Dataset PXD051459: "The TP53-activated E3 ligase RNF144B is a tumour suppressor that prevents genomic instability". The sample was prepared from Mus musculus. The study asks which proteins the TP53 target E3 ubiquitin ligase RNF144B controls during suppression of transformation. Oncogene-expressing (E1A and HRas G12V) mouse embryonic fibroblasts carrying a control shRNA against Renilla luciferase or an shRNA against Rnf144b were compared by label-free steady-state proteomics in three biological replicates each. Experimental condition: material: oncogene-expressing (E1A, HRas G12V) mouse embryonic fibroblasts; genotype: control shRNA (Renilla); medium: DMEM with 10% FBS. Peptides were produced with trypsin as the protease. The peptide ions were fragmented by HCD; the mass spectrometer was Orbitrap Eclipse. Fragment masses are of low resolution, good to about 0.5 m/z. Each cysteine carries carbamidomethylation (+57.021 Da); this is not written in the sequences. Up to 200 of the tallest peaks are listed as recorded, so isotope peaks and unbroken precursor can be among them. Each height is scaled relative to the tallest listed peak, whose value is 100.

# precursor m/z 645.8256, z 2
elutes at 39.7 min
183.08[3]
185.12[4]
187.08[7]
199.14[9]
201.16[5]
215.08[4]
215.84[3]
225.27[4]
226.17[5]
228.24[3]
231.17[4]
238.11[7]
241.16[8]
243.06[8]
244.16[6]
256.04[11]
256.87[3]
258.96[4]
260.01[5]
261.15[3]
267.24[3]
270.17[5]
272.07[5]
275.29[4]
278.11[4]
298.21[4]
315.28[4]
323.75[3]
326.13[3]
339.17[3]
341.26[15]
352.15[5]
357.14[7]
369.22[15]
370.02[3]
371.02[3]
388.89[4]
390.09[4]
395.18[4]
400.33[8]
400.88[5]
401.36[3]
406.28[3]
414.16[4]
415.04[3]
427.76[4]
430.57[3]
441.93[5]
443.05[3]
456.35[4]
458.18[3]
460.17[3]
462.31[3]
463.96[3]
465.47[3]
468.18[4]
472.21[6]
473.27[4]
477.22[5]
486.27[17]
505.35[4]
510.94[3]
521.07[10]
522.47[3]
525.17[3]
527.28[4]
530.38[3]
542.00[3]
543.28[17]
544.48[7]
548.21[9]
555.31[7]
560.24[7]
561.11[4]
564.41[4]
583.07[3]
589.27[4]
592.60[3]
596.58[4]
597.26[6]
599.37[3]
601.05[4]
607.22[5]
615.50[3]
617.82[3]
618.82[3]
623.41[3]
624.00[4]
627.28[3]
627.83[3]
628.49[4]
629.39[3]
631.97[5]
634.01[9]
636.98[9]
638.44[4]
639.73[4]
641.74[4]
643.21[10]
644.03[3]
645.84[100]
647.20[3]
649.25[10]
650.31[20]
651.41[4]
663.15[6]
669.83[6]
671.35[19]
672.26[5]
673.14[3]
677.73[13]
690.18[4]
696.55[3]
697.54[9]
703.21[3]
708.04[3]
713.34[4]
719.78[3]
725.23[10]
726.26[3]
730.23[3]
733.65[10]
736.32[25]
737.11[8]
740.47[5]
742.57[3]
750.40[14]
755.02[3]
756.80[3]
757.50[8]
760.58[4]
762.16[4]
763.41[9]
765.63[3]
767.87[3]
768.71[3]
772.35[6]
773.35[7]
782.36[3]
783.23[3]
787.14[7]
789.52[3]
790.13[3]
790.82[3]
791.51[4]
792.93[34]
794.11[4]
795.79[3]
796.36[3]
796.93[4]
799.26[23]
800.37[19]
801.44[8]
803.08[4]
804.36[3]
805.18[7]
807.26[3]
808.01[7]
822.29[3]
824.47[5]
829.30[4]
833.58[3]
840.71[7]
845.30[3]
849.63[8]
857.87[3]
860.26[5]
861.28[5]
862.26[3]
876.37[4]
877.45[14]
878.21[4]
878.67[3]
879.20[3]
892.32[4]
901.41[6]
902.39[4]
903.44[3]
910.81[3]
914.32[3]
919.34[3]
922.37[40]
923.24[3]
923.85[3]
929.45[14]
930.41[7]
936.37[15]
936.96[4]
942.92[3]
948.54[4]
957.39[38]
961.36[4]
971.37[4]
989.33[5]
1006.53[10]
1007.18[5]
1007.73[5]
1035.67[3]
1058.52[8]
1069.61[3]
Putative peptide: PTGLWSTASSQR, secure
Elemental formula: C55H87N17O19
Calculated mass: 1289.6364 Da
Mass error: +0.2 ppm
Observed mass: 1289.637 Da
Order taken from the database: P1-T2, S10-R12
Assigned peaks:
199.14 → b2
256.04 → b3
369.22 → b4
370.02 → b4 13C
390.09 → y3
460.17 → y4-NH3
477.22 → y4
527.28 → a5
548.21 → y5
555.31 → b5
636.98 → prec-H2O++
649.25 → y6
736.32 → y7
796.36 → b8-H2O
901.41 → b9
902.39 → b9 13C
922.37 → y8
923.24 → y8 13C